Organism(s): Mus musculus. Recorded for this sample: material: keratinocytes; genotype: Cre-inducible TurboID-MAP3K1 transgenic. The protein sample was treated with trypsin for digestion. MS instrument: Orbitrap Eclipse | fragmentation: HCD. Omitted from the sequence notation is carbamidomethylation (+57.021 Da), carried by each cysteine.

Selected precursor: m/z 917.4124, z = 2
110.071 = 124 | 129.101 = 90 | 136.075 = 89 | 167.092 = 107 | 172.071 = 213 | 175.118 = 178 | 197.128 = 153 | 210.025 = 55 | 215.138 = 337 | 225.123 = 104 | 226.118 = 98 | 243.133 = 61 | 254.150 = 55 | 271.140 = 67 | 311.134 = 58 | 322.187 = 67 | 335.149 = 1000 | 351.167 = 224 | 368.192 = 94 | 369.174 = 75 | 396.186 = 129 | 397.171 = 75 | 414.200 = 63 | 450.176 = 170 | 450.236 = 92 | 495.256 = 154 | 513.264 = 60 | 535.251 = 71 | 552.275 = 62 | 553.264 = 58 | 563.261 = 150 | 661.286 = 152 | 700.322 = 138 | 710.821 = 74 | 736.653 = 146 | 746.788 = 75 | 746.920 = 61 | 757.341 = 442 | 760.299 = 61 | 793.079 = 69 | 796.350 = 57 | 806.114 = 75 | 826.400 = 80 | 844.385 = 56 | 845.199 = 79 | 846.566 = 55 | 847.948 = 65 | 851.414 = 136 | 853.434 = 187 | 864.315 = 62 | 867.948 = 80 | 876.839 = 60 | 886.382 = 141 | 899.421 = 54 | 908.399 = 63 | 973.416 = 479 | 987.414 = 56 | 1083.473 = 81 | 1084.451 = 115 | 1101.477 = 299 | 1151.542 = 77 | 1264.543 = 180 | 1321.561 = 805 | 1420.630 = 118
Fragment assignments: 175.118 [y1+], 335.149 [y2+], 450.176 [y3+], 563.261 [y4+], 700.322 [y5+], 757.341 [y6+], 886.382 [y7+], 973.416 [y8+], 1101.477 [y9+], 1264.543 [y10+], 1321.561 [y11+], 661.286 [y11++], 1420.630 [y12+], 710.821 [y12++], 796.350 [y14++], 243.133 [b2+], 414.200 [b4+], 513.264 [b5+], 1083.473 [y9-H2O+], 1084.451 [y9-NH3+], 225.123 [b2-H2O+], 396.186 [b4-H2O+], 397.171 [b4-NH3+], 495.256 [b5-H2O+], 552.275 [b6-H2O+], 553.264 [b6-NH3+], 844.385 [b8-NH3+], 215.138 [a2+], 908.399 [precursor-H2O++], 172.071 [internal GN], 271.140 [internal GNV], 110.071 [imm(H)], 136.075 [imm(Y)]
Best candidate: EIGNVGYQSEGHLDCR, probability 0.99
Modifications: only the fixed ones
Chemical formula: C75H116N24O28S
Calculated mass: 1832.8112 Da
Bonds covered: 13 of 15
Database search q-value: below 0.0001
Source protein: Protein Shroom2 (Shroom2, A2ALU4)
Protein positions: 386-401